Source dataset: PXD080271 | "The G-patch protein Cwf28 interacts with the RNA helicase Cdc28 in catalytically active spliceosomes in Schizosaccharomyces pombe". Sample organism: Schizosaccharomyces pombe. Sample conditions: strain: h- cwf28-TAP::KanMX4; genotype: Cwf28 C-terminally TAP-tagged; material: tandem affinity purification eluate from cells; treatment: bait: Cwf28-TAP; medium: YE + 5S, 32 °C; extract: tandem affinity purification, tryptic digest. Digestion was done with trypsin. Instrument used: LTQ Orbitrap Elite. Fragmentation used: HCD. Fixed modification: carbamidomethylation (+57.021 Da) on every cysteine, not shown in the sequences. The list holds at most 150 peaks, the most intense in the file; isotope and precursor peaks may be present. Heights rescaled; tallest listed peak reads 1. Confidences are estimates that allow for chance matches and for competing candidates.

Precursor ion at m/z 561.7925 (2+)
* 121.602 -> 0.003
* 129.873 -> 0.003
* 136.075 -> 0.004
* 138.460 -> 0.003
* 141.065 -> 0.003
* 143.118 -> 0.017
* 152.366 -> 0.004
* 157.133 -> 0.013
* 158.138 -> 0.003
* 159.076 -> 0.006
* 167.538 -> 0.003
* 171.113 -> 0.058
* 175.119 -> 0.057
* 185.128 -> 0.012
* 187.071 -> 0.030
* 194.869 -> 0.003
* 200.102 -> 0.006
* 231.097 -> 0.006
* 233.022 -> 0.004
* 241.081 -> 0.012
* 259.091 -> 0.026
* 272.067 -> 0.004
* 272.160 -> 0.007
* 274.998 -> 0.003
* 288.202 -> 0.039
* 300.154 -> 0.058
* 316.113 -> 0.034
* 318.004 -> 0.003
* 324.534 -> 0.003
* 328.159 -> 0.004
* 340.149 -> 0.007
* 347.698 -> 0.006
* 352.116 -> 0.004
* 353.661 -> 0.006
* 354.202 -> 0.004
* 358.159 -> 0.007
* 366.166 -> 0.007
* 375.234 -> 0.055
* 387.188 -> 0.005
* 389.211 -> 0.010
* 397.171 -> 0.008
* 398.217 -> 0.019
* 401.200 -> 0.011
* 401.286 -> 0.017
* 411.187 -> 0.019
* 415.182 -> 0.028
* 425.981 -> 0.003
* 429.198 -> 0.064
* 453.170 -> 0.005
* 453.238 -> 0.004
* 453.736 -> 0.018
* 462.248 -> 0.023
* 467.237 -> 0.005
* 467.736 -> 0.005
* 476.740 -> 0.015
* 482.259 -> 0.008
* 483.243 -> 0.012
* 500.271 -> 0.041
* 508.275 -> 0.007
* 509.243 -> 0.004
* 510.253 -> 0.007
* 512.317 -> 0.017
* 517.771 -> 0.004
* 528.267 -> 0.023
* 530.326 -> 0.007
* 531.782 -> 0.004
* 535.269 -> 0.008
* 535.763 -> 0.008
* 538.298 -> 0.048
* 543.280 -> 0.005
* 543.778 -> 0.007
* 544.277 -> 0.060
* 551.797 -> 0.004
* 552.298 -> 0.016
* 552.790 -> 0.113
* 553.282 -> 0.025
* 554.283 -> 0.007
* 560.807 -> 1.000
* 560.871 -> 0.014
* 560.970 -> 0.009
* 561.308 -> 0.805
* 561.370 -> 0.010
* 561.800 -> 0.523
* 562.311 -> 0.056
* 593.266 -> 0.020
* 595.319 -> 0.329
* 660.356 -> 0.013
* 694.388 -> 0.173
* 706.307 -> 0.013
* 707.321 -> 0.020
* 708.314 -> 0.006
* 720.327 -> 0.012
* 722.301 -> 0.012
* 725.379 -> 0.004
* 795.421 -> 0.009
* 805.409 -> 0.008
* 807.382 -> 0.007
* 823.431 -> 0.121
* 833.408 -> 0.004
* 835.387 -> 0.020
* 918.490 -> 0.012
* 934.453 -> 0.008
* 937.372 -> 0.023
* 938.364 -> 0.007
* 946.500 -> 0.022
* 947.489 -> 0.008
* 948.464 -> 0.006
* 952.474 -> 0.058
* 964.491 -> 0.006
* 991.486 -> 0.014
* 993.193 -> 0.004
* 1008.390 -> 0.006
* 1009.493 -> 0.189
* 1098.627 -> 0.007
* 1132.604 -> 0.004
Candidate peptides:
  LGQ(+0.98)EVGYSIR (prob. 0.99)
Formula: C49H79N13O17
Intensity explained: 36%
Cleavages seen: 9 of 9
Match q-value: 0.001
Organism: Schizosaccharomyces pombe
Matched peaks: Y immonium (136.08) | a(2) (143.12) | internal GQ(+0.98)-CO (159.08) | b(2) (171.11) | y(1) (175.12) | internal GQ(+0.98) (187.07) | internal Q(+0.98)E-CO (231.10) | internal Q(+0.98)E-H2O (241.08) | internal Q(+0.98)E (259.09) | a(3) (272.16) | y(2) (288.20) | b(3) (300.15) | internal GQ(+0.98)E (316.11) | internal Q(+0.98)EV-H2O (340.15) | y(6)^2+ (347.70) | internal Q(+0.98)EV (358.16) | y(3) (375.23) | a(4) (401.20) | b(4)-H2O (411.19) | internal GQ(+0.98)EV (415.18) | b(4) (429.20) | y(8)^2+ (476.74) | a(5) (500.27) | b(5)-H2O (510.25) | b(5) (528.27) | y(4) (538.30) | parent-H2O^2+ (552.79) | parent-NH3^2+ (553.28) | y(5) (595.32) | y(6) (694.39) | a(8) (807.38) | y(7) (823.43) | b(8) (835.39) | b(9) (948.46) | y(8) (952.47) | y(9)-H2O (991.49) | y(9) (1009.49)